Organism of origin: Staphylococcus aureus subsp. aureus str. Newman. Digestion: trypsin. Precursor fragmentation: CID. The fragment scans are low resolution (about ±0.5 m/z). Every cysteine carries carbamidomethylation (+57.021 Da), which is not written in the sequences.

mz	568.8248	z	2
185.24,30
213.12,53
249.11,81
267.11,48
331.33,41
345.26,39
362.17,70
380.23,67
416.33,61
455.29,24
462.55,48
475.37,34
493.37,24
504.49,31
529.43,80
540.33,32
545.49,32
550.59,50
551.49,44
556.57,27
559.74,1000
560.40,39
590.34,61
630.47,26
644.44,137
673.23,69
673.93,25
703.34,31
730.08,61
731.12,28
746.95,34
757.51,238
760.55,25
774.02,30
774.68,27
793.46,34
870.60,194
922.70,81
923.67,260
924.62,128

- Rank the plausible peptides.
  EHILDIAGIR [very high]

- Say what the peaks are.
  precursor-H2O²⁺ = 559.74; y7 = 757.51; y8 = 870.60; y6 = 644.44; b2-H2O = 249.11; y5 = 529.43; b3-H2O = 362.17; b3 = 380.23; b5-H2O = 590.34; y4 = 416.33; b2 = 267.11; y3 = 345.26; b4-H2O = 475.37; y9²⁺ = 504.49; b6-H2O = 703.34; b4 = 493.37

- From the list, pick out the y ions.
  y3, y4, y5, y6, y7, y8 and y9.

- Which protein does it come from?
  Uncharacterized protein (NWMN_2405, A0A0H3KAI5), residues 103 to 112.

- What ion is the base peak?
  Assignment for m/z 559.74: precursor-H2O²⁺, i.e. the whole peptide after loss of water.